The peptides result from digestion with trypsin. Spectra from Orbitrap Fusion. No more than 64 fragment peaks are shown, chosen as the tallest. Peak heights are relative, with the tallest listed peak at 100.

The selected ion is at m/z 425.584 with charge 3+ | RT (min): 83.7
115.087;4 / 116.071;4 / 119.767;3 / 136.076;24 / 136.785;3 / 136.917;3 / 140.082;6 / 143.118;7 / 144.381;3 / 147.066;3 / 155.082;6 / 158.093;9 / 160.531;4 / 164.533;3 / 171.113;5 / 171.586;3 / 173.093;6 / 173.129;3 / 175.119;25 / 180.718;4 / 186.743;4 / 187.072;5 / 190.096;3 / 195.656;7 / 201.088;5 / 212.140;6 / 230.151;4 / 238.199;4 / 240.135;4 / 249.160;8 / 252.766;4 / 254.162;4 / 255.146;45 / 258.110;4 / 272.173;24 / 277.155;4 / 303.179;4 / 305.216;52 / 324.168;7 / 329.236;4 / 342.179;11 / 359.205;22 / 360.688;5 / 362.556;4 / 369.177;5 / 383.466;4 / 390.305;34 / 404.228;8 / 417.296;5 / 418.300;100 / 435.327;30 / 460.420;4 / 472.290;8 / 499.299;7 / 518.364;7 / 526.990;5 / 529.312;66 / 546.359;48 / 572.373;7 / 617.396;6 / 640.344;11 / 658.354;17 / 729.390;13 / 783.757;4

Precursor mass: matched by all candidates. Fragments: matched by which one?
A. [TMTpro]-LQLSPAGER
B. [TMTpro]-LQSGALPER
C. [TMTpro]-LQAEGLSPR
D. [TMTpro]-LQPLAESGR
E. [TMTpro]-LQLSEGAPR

C fits best. Counting the matched b and y ions gives 4 for A, 4 for B, 10 for C, 4 for D and 5 for E.

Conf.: 99%
Explained peaks: y1 at 175.119, y2 at 272.173, y3 at 359.205, y4 at 472.290, y5 at 529.312, y6 at 658.354, y7 at 729.390, b1 at 418.300, b2 at 546.359, b3 at 617.396, y1-NH3 at 158.093, y2-H2O at 254.162, y2-NH3 at 255.146, y3-NH3 at 342.179, y6-H2O at 640.344, a1 at 390.305, a2 at 518.364, int(GL-CO) at 143.118, int(GL) at 171.113, int(AE-CO) at 173.093, int(EG) at 187.072, int(AE) at 201.088, int(AEG) at 258.110, cleaved tag at 305.216